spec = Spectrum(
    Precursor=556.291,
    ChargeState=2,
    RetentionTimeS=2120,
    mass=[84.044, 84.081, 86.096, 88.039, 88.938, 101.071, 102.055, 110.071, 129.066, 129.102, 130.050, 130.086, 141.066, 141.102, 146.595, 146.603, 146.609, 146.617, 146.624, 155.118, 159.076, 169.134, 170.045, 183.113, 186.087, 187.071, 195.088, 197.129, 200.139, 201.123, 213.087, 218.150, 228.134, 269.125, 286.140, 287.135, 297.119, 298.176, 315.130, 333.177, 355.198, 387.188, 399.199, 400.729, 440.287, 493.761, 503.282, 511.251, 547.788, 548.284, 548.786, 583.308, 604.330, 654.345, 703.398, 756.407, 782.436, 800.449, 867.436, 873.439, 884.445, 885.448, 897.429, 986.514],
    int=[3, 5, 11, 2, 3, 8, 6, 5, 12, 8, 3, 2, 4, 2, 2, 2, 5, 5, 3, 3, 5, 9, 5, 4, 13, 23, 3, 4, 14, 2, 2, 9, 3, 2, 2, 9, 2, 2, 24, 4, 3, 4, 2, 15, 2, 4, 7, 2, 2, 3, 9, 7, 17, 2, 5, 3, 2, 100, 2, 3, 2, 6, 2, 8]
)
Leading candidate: NLEDLKGHSV
Posterior probability: 0.60
Measured neutral mass: 1110.567 Da
What each peak is: 84.044 (immonium E-H2O) | 84.081 (immonium K-NH3) | 86.096 (immonium L/I) | 88.039 (immonium D) | 102.055 (immonium E) | 110.071 (immonium H) | 200.139 (a2) | 228.134 (b2) | 399.199 (y4) | 547.788 (prec-NH3²⁺) | 867.436 (y8-NH3) | 884.445 (y8)

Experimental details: Organism: Homo sapiens. Sample details: run type: fraction series; strain: SK-N-MC expressing HLA-A*02:01; material: cells; health: Ewing sarcoma; treatment: interferon gamma; dose: 100 IU/mL; time: 24 h; extract: HLA class I peptides (bb7.2 immunoprecipitation); fraction: 4. Prep note: protease digestion skipped. Fragment spectra were generated by HCD and measured on Orbitrap Fusion.